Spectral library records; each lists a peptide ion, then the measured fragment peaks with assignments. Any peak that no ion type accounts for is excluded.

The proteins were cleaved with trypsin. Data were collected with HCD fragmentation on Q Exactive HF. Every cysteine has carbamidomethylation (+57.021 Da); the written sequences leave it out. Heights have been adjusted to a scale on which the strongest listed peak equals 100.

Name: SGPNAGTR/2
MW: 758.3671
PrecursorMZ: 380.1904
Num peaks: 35
101.072 4 internal AG-CO
112.088 4 imm. R-NH3
117.066 19 a2
127.087 22 internal GP-CO
129.066 3 internal AG
131.082 4 internal GT-CO
145.061 18 b2
155.082 19 internal GP
158.093 8 y1-NH3
159.077 4 internal GT
175.119 26 y1
184.108 7 internal PN-CO
212.103 25 internal PN
224.103 5 b3-H2O
242.114 3 b3
259.141 4 y2-NH3
269.125 3 internal GPN
276.167 5 y2
283.140 5 internal PNA
299.160 2 y6-H2O 2+
299.651 33 y6-NH3 2+
308.164 95 y6 2+
316.162 4 y3-NH3
327.670 3 y7-H2O 2+
328.163 9 y7-NH3 2+
333.188 39 y3
336.675 6 y7 2+
339.128 5 b4-NH3
404.226 50 y4
484.217 4 b6
501.242 22 y5-NH3
518.269 100 y5
598.292 3 y6-NH3
615.321 31 y6
672.344 4 y7
Probability correct: 0.99

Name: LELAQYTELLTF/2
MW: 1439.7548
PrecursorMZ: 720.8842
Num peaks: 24
102.055 7 imm. E
120.081 54 imm. F
136.076 9 imm. Y
166.086 86 y1
200.103 8 internal AQ
215.139 50 a2
231.098 8 internal TE
243.134 57 b2
249.124 15 y2-H2O
267.134 100 y2
313.186 10 internal LAQ
328.223 5 a3
344.183 8 internal TEL
356.218 21 b3
394.160 7 internal YTE
427.254 6 b4
475.290 7 y4-H2O
555.308 9 b5
705.380 7 y6-H2O
819.426 8 b7
868.439 6 y7-H2O
930.447 14 b8-H2O
948.459 20 b8
1043.543 6 b9-H2O
Probability correct: 0.99

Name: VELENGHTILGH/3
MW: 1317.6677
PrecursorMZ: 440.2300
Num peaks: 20
102.056 40 imm. E
110.072 100 imm. H
156.077 94 y1
195.087 14 y2-H2O
197.128 12 internal TI-H2O
201.124 78 a2
213.098 43 y2
215.139 37 internal TI
225.124 7 internal EL-H2O
229.118 32 b2
243.135 12 internal EL
326.182 16 y3
339.190 7 y6 2+
367.699 5 y7 2+
424.727 8 y8 2+
480.245 6 y9-H2O 2+
489.242 10 y9 2+
540.316 8 y5
545.786 14 y10 2+
848.431 7 y8
Probability correct: 0.99

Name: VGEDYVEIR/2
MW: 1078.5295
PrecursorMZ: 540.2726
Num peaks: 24
102.056 23 imm. E
129.103 27 a2
136.076 25 imm. Y
157.097 41 b2
159.077 6 internal GE-CO
175.119 27 y1
187.072 21 internal GE
227.066 3 internal ED-H2O
245.077 5 internal ED
251.102 5 internal DY-CO
271.177 5 y2-NH3
279.098 5 internal DY
286.141 5 b3
288.203 29 y2
302.098 12 internal GED
401.166 8 b4
417.246 26 y3
465.160 4 internal GEDY
516.315 27 y4
679.377 42 y5
794.404 46 y6
923.447 22 y7
962.451 5 y8-H2O
980.469 100 y8
Probability correct: 0.99